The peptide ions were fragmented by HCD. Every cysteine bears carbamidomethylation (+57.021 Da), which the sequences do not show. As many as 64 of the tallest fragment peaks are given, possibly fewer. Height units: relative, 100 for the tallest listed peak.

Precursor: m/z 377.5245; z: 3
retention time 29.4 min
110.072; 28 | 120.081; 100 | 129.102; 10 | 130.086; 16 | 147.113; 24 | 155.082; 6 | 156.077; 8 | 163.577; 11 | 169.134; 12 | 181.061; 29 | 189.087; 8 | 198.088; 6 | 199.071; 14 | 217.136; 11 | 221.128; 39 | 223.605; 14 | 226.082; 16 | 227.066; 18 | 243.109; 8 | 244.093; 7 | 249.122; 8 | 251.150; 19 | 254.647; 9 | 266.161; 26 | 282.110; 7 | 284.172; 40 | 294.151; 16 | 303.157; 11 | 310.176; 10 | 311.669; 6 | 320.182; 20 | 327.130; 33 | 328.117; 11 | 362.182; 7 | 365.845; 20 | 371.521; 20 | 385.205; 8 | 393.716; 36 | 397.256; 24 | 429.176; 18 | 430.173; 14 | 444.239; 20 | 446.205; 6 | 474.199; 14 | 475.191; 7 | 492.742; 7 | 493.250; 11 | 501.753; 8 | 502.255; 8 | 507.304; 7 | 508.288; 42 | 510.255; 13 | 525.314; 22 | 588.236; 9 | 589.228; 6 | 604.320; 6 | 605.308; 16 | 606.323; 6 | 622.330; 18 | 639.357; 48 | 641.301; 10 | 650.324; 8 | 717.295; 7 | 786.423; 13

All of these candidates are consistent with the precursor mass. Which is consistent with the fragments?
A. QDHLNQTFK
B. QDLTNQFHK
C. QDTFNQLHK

Chosen: C (QDTFNQLHK).

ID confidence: 99%
Peak annotations:
* 147.113 = y1
* 284.172 = y2
* 397.256 = y3
* 525.314 = y4
* 639.357 = y5
* 320.182 = y5++
* 786.423 = y6
* 393.716 = y6++
* 444.239 = y7++
* 501.753 = y8++
* 244.093 = b2
* 129.102 = y1-H2O
* 130.086 = y1-NH3
* 266.161 = y2-H2O
* 507.304 = y4-H2O
* 508.288 = y4-NH3
* 254.647 = y4-NH3++
* 622.330 = y5-NH3
* 311.669 = y5-NH3++
* 385.205 = y6-NH3++
* 226.082 = b2-H2O
* 227.066 = b2-NH3
* 327.130 = b3-H2O
* 328.117 = b3-NH3
* 474.199 = b4-H2O
* 588.236 = b5-H2O
* 589.228 = b5-NH3
* 371.521 = precursor-H2O+++
* 221.128 = int TF-CO
* 243.109 = int NQ
* 249.122 = int TF
* 251.150 = int LH
* 493.250 = int NQLH
* 110.072 = imm(H)
* 120.081 = imm(F)
* 502.255 = y8++ M+1